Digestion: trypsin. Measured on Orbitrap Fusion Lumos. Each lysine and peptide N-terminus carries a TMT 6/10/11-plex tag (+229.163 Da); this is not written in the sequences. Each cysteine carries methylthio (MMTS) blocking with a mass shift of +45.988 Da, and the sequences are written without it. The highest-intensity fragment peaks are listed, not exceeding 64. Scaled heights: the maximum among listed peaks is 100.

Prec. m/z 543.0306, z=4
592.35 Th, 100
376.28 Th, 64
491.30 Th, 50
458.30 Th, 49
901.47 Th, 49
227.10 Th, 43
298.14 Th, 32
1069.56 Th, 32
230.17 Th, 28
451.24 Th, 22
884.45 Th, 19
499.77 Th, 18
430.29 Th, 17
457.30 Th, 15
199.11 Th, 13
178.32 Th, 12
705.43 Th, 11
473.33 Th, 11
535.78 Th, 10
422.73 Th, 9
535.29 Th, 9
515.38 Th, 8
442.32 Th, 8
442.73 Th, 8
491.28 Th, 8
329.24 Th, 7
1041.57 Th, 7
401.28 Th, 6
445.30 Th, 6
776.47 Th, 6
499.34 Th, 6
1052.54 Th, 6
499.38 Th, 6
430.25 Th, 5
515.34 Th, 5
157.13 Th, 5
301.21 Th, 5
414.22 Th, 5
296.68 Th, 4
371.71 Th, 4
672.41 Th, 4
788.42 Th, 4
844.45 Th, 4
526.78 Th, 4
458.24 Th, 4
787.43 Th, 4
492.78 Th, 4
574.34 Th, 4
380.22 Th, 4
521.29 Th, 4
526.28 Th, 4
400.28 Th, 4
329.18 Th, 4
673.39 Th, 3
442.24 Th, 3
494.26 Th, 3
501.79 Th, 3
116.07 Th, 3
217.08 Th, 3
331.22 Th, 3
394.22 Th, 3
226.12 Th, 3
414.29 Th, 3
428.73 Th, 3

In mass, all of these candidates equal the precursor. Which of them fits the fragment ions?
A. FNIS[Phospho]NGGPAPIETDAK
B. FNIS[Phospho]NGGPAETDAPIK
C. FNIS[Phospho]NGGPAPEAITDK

The answer is C, FNIS[Phospho]NGGPAPEAITDK. Series b and y, matched ions: 3 for A, 3 for B and 8 for C.

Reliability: near certain, 99%
Marked peaks: 376.28 [y1+], 491.30 [y2+], 592.35 [y3+], 296.68 [y3++], 705.43 [y4+], 776.47 [y5+], 501.79 [y7++], 491.28 [b2+], 574.34 [y3-H2O+], 492.78 [y7-H2O++], 673.39 [b4-H3PO4+], 787.43 [b5-H3PO4+], 844.45 [b6-H3PO4+], 901.47 [b7-H3PO4+], 1069.56 [b9-H3PO4+], 199.11 [PE-CO internal], 217.08 [TD internal], 226.12 [GPA internal], 227.10 [PE internal], 298.14 [APE internal], 230.17 [cleaved tag]